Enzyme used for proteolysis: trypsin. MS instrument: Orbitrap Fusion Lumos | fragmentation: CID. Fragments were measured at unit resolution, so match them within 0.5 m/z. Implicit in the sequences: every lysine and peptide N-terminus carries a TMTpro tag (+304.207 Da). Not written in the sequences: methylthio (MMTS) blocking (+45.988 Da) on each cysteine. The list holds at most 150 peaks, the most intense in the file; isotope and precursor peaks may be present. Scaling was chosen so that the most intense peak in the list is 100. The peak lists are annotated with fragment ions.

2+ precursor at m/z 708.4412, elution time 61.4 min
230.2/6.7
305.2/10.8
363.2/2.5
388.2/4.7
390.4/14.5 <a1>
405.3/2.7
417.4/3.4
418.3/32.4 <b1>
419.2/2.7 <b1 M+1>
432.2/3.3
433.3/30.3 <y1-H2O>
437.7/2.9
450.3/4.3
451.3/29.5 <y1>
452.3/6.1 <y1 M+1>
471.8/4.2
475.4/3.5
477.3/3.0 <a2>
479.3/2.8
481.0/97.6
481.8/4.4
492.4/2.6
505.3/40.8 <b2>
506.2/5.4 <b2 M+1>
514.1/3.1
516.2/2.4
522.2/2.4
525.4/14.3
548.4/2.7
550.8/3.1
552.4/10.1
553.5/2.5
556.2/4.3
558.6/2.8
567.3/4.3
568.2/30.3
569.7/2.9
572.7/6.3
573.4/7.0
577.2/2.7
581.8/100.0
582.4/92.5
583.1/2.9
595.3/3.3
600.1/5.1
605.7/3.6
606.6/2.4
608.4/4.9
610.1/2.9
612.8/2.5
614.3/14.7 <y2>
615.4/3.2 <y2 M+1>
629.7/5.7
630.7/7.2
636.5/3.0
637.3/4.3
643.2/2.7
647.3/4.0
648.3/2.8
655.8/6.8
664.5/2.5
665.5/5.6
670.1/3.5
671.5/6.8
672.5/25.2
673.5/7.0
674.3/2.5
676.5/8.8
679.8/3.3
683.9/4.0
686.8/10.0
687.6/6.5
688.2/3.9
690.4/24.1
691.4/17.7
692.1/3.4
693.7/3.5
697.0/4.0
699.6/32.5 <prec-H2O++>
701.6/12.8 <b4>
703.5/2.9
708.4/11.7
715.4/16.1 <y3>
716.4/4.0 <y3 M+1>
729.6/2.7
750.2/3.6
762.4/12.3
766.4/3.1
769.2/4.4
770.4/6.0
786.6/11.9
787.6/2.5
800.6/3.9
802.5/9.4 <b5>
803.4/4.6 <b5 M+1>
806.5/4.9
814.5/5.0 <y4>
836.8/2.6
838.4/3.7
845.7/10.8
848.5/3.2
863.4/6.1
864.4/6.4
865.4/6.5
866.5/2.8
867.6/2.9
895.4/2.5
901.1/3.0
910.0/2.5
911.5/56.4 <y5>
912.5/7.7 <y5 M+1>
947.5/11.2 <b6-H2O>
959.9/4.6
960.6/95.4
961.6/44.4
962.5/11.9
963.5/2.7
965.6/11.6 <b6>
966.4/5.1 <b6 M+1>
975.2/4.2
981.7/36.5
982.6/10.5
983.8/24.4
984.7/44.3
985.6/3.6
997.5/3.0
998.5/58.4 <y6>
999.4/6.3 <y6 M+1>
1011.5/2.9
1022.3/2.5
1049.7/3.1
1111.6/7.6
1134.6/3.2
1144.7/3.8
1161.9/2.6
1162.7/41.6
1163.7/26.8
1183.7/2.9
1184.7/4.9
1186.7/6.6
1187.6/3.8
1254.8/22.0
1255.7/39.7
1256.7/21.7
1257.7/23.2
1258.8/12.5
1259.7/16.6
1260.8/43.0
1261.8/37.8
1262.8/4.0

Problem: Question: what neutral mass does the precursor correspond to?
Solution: The value is 1414.868 Da, the product of (m/z − 1.00728) and 2.

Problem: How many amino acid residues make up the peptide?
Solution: 7 residues in total.

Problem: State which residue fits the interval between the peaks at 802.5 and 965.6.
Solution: The step is 163.1; tyrosine (Y) has residue mass 163.1 and matches it.

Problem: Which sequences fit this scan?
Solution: LSPVTYK
How sure: very strong

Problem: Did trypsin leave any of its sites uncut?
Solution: There are none.

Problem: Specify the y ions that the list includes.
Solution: y1, y2, y3, y4, y5 and y6.

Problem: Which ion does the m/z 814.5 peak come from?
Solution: m/z 814.5 = y4; the last 4 residues (VTYK), charge 1+.